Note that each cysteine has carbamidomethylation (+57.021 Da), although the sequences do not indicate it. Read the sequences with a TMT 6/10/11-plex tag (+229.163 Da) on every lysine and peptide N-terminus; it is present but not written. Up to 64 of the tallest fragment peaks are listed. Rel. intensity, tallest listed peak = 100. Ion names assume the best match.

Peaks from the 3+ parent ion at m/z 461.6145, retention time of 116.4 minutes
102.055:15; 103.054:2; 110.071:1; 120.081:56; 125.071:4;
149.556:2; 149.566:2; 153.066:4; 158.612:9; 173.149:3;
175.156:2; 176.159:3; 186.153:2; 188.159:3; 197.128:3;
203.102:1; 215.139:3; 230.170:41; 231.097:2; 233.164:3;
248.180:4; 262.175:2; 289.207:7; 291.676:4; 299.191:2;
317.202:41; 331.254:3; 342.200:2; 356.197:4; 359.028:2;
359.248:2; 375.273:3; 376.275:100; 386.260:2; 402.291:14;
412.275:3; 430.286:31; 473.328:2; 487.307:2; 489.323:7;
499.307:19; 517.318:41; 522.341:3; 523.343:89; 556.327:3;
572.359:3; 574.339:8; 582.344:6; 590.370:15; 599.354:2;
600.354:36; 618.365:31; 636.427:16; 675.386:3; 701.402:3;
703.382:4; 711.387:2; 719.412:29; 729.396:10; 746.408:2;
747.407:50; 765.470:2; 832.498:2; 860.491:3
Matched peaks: 102.055 is imm E; 120.081 is imm F; 203.102 is int TE-CO; 230.170 is tag ion; 231.097 is int TE; 262.175 is y2²⁺; 289.207 is a1; 317.202 is b1; 359.248 is y1-NH3; 376.275 is y1; 402.291 is a2; 412.275 is b2-H2O; 430.286 is b2; 489.323 is a3; 499.307 is b3-H2O; 517.318 is b3; 523.343 is y2; 590.370 is a4; 600.354 is b4-H2O; 618.365 is b4; 636.427 is y3; 719.412 is a5; 729.396 is b5-H2O; 747.407 is b5; 765.470 is y4; 832.498 is a6; 860.491 is b6
Assignment: SLSTELFK
Probability: 50%
Competing matches: SLSTEIFK (confidence 50%)
Mass alone cannot separate the I and L versions.
Measured neutral mass: 1381.822 Da

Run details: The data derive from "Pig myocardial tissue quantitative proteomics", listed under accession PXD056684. In terms of species, the sample is from Sus scrofa domesticus. Myocardial proteins were digested with trypsin on 30K filters and labelled with TMT10plex. Peptides were separated on a 50 cm C18 nano-column with a 300 min gradient and analysed on an Orbitrap Fusion by DDA with HCD fragmentation. Conditions of this sample: strain: Large White; material: myocardial tissue. The proteins underwent trypsin digestion. The instrument in this experiment was Orbitrap Fusion; ions were fragmented by HCD.